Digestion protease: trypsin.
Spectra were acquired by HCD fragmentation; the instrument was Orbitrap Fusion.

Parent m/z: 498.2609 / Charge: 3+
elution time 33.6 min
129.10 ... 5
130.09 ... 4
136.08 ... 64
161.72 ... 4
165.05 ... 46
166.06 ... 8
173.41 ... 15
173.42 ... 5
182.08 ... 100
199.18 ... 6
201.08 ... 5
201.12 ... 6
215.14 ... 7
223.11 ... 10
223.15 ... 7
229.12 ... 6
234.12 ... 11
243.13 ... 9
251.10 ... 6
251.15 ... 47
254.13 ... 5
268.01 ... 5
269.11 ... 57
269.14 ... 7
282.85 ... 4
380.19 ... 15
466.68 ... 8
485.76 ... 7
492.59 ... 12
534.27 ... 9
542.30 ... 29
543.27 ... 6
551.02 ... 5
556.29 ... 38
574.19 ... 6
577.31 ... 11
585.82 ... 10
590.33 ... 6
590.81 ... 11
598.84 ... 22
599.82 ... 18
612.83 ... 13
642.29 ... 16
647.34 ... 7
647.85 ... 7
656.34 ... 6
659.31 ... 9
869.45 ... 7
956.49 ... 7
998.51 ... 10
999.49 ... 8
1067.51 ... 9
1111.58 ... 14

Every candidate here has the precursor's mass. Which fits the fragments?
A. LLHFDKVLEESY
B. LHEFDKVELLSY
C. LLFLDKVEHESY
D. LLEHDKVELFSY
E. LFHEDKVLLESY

The answer is B. Matches among the b and y ions: 4 for A, 9 for B, 4 for C, 4 for D and 6 for E.

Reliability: 99%
Annotated peaks:
  136.08 Imm-Y
  182.08 y1
  201.12 internal-LS
  215.14 internal-EL-CO
  223.15 a2
  229.12 internal-VE
  243.13 internal-EL
  251.10 y2-H2O
  251.15 b2
  269.11 y2
  380.19 b3
  556.29 b9 2+
  612.83 b10 2+
  642.29 b5
  647.34 b11-H2O 2+
  869.45 b7
  1111.58 b9